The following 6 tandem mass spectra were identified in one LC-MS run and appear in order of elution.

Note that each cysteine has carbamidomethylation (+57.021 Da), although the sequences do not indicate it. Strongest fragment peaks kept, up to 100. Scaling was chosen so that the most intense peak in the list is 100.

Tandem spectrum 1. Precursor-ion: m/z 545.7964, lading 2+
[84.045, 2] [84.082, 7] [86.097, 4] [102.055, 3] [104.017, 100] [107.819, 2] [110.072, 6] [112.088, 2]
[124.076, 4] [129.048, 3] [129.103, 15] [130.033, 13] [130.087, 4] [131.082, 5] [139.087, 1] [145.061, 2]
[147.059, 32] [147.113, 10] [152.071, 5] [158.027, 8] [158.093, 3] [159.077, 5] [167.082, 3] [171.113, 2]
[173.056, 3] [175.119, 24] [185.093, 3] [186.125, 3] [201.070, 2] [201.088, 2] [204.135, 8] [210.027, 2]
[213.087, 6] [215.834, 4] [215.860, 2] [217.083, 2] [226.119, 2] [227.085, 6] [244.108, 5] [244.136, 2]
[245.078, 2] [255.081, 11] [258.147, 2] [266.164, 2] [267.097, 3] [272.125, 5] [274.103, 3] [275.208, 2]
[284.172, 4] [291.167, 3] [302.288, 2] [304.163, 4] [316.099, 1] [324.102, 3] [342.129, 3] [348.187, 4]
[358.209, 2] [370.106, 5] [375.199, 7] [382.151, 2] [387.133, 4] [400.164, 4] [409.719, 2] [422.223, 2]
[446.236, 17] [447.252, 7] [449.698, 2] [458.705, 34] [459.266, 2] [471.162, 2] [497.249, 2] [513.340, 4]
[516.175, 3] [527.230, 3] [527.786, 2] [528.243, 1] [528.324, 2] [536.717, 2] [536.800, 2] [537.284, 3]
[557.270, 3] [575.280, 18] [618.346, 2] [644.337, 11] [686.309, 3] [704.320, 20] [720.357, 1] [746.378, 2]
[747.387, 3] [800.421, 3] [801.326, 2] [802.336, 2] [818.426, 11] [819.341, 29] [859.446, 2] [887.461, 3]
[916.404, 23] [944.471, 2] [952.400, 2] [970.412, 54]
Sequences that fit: {"TRLASDVGSGK": "90%"}
Chemical formula: C44H79N15O17
Protein's organism: Ectocarpus siliculosus
Neutral mass: 1089.578 Da
Peaks accounted for: 147.113 -> y1; 204.135 -> y2; 291.167 -> y3; 348.187 -> y4; 447.252 -> y5; 720.357 -> y8; 644.337 -> b6; 800.421 -> b8; 887.461 -> b9; 944.471 -> b10; 129.103 -> y1-H2O; 130.087 -> y1-NH3; 186.125 -> y2-H2O; 536.800 -> precursor-H2O^2; 537.284 -> precursor-NH3^2; 84.082 -> immonium K-NH3; 86.097 -> immonium L/I; 112.088 -> immonium R-NH3

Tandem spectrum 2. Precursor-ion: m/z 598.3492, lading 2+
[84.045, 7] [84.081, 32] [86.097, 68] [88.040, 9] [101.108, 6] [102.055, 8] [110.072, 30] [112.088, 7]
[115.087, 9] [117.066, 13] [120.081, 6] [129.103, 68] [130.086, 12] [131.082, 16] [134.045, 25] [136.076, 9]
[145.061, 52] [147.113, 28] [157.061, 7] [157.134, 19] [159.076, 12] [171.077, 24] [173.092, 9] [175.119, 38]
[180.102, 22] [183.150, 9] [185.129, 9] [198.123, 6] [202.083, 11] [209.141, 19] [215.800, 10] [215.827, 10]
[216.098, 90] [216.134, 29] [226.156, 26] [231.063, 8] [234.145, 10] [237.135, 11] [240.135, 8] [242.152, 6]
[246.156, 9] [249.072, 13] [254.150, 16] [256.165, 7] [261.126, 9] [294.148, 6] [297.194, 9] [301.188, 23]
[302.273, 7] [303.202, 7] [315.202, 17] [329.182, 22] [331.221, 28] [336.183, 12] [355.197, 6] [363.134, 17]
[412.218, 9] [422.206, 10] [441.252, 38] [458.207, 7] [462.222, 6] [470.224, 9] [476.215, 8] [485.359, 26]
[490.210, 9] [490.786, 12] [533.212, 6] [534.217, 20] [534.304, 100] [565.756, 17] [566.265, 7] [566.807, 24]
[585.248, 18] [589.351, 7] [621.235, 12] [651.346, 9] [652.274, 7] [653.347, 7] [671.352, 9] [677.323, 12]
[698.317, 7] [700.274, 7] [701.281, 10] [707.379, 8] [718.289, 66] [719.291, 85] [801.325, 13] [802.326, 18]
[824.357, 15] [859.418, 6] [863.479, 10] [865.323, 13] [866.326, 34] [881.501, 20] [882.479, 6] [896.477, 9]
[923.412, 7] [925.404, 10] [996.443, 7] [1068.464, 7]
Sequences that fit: {"SKVPIPAGDRR": "95%"}
Chemical formula: C51H90N18O15
Protein's organism: Ectocarpus siliculosus
Neutral mass: 1194.684 Da
Peaks accounted for: 175.119 -> y1; 331.221 -> y2; 671.352 -> y6; 336.183 -> y6^2; 881.501 -> y8; 441.252 -> y8^2; 490.786 -> y9^2; 216.134 -> b2; 315.202 -> b3; 653.347 -> y6-H2O; 863.479 -> y8-H2O; 198.123 -> b2-H2O; 297.194 -> b3-H2O; 589.351 -> precursor-H2O^2; 84.081 -> immonium K-NH3; 86.097 -> immonium L/I; 88.040 -> immonium D; 101.108 -> immonium K; 112.088 -> immonium R-NH3

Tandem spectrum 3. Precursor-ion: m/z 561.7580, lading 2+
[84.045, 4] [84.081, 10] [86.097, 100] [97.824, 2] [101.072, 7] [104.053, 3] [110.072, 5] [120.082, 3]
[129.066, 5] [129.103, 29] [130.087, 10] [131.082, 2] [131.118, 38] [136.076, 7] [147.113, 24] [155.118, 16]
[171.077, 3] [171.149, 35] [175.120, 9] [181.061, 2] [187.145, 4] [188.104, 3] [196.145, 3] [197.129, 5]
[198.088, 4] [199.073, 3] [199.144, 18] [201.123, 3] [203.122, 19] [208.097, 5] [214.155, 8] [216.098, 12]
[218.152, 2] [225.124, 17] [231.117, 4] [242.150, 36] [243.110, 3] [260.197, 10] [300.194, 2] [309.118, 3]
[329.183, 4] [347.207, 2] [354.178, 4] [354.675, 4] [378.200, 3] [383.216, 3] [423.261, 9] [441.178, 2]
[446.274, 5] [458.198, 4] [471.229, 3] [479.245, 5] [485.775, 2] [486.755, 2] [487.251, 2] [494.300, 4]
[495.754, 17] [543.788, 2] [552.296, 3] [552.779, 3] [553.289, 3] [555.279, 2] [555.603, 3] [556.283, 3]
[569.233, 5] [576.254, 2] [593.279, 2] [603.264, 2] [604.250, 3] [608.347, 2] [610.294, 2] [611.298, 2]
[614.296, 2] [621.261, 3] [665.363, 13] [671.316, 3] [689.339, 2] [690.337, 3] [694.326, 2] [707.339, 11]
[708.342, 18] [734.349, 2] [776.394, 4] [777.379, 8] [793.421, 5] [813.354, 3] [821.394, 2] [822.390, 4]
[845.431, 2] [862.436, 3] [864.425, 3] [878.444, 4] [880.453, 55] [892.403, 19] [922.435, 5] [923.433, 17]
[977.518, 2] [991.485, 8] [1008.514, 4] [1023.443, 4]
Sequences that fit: {"VMDSEDVATR": "90%"}
Chemical formula: C44H75N13O19S
Protein's organism: Ectocarpus siliculosus
Neutral mass: 1121.501 Da
Peaks accounted for: 175.120 -> y1; 347.207 -> y3; 446.274 -> y4; 690.337 -> y6; 777.379 -> y7; 892.403 -> y8; 1023.443 -> y9; 231.117 -> b2; 203.122 -> a2; 84.045 -> immonium E-H2O; 104.053 -> immonium M
Probable co-eluting peptide: IQSQGNAYLK, 2+, precursor 561.30. Ions: 147.113 -> y1; 242.150 -> b2; 260.197 -> y2; 329.183 -> b3; 423.261 -> y3; 494.300 -> y4; 608.347 -> y5; 665.363 -> y6; 793.421 -> y7; 880.453 -> y8; 1008.514 -> y9

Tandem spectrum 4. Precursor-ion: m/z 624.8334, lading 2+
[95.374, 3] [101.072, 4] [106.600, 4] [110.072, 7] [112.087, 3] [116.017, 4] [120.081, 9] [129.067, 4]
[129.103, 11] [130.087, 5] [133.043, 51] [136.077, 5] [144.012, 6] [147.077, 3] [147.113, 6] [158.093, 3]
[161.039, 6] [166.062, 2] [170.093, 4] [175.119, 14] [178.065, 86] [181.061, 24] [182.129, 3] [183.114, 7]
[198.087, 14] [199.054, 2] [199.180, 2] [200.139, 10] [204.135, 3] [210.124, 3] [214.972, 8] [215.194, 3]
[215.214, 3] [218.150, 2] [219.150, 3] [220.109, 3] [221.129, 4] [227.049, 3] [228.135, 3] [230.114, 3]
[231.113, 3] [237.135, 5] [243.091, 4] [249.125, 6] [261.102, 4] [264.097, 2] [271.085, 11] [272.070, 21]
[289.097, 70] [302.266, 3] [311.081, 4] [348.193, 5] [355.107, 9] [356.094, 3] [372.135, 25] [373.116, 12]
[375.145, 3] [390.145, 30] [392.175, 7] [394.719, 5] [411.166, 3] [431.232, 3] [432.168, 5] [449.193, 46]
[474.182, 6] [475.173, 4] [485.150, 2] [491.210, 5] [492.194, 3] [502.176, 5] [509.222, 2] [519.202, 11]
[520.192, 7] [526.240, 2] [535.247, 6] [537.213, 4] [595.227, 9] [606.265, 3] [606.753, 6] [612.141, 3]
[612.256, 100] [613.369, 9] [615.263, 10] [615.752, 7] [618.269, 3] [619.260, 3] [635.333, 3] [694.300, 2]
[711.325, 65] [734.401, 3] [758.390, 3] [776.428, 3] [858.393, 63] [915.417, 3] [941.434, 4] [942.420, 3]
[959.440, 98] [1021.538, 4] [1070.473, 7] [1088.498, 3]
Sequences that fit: {"QVSSAYPQIAGK": "90%"}
Chemical formula: C55H89N15O18
Protein's organism: Ectocarpus siliculosus
Neutral mass: 1247.652 Da
Peaks accounted for: 147.113 -> y1; 204.135 -> y2; 613.369 -> y6; 776.428 -> y7; 1021.538 -> y10; 228.135 -> b2; 129.103 -> y1-H2O; 130.087 -> y1-NH3; 210.124 -> b2-H2O; 101.072 -> a1; 200.139 -> a2; 136.077 -> immonium Y

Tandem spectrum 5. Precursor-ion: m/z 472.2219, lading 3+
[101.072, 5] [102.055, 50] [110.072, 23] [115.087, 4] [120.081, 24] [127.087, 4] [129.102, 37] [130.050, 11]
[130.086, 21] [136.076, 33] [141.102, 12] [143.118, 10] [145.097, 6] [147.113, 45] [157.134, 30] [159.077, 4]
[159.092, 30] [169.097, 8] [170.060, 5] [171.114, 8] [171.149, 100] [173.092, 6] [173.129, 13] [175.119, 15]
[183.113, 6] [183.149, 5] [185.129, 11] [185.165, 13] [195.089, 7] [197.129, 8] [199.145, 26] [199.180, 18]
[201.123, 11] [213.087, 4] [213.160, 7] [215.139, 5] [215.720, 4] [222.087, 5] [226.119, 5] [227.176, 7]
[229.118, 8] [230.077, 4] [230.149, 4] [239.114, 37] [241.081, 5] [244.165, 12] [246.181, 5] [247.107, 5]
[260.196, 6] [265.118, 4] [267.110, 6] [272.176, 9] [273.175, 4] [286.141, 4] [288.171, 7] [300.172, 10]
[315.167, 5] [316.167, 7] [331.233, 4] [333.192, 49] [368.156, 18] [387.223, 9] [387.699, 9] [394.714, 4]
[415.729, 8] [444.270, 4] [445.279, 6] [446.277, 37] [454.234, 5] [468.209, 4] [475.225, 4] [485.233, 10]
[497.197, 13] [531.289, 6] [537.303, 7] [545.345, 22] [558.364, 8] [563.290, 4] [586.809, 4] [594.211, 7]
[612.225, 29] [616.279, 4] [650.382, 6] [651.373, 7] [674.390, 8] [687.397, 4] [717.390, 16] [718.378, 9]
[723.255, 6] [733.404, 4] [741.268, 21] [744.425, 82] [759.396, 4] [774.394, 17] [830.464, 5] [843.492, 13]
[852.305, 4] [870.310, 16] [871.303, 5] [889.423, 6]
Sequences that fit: {"THEEDEEVLWK": "99%"}
Chemical formula: C62H91N15O23
Protein's organism: Ectocarpus siliculosus
Neutral mass: 1413.644 Da
Peaks accounted for: 147.113 -> y1; 333.192 -> y2; 446.277 -> y3; 545.345 -> y4; 273.175 -> y4^2; 674.390 -> y5; 239.114 -> b2; 368.156 -> b3; 497.197 -> b4; 612.225 -> b5; 741.268 -> b6; 870.310 -> b7; 129.102 -> y1-H2O; 130.086 -> y1-NH3; 316.167 -> y2-NH3; 594.211 -> b5-H2O; 723.255 -> b6-H2O; 852.305 -> b7-H2O; 102.055 -> immonium E; 110.072 -> immonium H; 159.092 -> immonium W

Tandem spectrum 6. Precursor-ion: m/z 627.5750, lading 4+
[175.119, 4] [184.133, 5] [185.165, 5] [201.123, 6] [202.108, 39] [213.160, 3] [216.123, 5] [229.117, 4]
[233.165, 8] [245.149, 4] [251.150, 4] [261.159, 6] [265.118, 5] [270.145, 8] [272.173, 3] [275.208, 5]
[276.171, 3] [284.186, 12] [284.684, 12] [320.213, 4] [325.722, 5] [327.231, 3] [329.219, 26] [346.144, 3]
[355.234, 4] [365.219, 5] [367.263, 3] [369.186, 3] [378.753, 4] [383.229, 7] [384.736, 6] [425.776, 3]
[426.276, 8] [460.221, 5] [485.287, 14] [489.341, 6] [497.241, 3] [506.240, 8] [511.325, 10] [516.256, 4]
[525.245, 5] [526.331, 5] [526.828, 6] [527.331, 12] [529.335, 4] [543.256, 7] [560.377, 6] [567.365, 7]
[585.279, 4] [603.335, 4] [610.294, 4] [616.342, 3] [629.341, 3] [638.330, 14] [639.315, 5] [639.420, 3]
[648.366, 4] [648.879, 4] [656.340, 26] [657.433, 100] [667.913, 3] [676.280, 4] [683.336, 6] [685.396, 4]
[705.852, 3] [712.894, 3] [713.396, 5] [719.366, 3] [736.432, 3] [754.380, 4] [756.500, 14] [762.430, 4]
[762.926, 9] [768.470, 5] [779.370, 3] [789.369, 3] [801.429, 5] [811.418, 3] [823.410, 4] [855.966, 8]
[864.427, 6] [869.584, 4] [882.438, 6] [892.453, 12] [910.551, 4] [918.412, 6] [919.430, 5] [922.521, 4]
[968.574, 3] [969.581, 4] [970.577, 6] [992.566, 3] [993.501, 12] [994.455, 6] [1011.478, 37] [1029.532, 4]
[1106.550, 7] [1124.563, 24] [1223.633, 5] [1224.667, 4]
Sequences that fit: {"FKPSGVANLDIASDSLGSVTHYTK": "90%"}
Chemical formula: C111H175N29O37
Protein's organism: Ectocarpus siliculosus
Neutral mass: 2506.271 Da
Peaks accounted for: 892.453 -> y8; 683.336 -> y13^2; 276.171 -> b2; 616.342 -> b6; 801.429 -> b8; 1029.532 -> b10
Probable co-eluting peptide: EYLHLPEEIVPATLKK, 3+, precursor 627.36. Ions: 275.208 -> y2; 489.341 -> y4; 543.256 -> b4; 560.377 -> y5; 656.340 -> b5; 657.433 -> y6; 756.500 -> y7; 869.584 -> y8; 882.438 -> b7; 1011.478 -> b8; 1124.563 -> b9; 1223.633 -> b10

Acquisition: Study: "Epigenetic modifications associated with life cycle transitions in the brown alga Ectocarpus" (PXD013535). Organism: Ectocarpus siliculosus. Sample conditions: strain: Ec32; material: histones from isolated nuclei; extract: acid-extracted histones, SDS-PAGE gel band, protease digest. Digestion protease: trypsin. Spectra were acquired by HCD fragmentation; the instrument was Q Exactive HF-X.